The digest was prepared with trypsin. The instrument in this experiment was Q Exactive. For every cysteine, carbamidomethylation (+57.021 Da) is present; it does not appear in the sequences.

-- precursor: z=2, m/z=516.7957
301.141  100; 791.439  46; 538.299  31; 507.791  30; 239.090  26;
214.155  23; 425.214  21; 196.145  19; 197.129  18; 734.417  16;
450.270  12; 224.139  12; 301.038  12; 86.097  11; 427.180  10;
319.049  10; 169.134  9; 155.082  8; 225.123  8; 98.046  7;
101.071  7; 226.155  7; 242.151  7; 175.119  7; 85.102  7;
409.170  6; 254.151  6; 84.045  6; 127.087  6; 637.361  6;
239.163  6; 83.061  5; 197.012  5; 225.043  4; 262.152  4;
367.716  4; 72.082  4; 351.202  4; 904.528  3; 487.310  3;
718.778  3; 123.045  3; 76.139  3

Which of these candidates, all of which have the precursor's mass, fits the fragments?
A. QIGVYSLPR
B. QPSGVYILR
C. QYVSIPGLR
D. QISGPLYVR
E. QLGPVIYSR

E (QLGPVIYSR). How many b and y ions does each candidate match? 6 for A, 2 for B, 2 for C, 4 for D and 10 for E.

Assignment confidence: 0.99
Fragment annotation: y7 (791.439), y4 (538.299), precursor-H2O(2+) (507.791), a2 (214.155), y3 (425.214), PV internal (197.129), y6 (734.417), b2-H2O (224.139), Imm-L/I (86.097), PV-CO internal (169.134), GP internal (155.082), b2-NH3 (225.123), a1 (101.071), b2 (242.151), y1 (175.119), GPV internal (254.151), Imm-Q-NH3 (84.045), GP-CO internal (127.087), y5 (637.361), y2 (262.152), y6(2+) (367.716), Imm-V (72.082), y8 (904.528)